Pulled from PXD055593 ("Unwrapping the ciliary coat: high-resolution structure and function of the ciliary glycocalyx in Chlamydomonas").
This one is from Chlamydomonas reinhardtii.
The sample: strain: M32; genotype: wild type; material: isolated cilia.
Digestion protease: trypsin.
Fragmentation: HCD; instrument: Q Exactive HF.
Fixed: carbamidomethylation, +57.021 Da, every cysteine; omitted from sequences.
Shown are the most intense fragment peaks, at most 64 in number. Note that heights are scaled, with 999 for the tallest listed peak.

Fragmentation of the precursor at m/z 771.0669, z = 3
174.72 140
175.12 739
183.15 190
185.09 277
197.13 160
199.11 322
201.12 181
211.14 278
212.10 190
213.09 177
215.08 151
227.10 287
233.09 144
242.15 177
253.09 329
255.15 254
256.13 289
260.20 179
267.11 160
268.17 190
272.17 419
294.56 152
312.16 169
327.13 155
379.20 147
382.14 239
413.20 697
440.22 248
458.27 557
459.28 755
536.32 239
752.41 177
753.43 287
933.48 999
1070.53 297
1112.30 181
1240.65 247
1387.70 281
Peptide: LPGTESPEIFGLHPNADITFR - very likely, 90%
Modifications: none | Chemical formula: C105H159N27O32 | Calculated mass: 2310.1644 Da | Explained intensity: 34% | Bond coverage: 8 of 20 | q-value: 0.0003 | Neutral mass: 2310.179 Da | Cleavage: one end was not made by the enzyme
Assigned peaks: 175.12 y1, 183.15 a2, 211.14 b2, 256.13 internal-PGT, 268.17 b3, 536.32 y4, 933.48 y8, 1070.53 y9, 1240.65 y11, 1387.70 y12